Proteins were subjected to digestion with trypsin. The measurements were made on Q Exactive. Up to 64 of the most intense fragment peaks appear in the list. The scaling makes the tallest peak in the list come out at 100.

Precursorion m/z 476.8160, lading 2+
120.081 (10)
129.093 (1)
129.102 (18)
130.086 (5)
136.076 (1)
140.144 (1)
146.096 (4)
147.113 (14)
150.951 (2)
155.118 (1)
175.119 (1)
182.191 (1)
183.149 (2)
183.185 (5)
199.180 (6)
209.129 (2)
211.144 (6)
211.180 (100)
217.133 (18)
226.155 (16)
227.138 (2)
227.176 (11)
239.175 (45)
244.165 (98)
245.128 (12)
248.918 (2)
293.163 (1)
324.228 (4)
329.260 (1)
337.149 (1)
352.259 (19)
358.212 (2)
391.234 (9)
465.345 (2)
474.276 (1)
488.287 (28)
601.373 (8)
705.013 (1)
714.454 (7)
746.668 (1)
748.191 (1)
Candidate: [+26.0157]-LVILPFPK
Confidence: 90%
Mods: an acetaldehyde adduct on the N-terminus
Calculated mass: 951.6157 Da
Explained intensity: 94%
Bond coverage: 6 of 7
Measured neutral mass: 951.617 Da
Assigned peaks: F immonium (120.08), y1-H2O (129.10), y1-NH3 (130.09), y1 (147.11), int LP-CO (183.15), int IL-CO (199.18), int LP (211.14), a2 (211.18), int PF-CO (217.13), y2-H2O (226.16), y2-NH3 (227.14), int IL (227.18), b2 (239.18), y2 (244.17), int PF (245.13), int ILP (324.23), b3 (352.26), int LPF (358.21), y3 (391.23), b4 (465.35), y4 (488.29), y5 (601.37), y6 (714.45)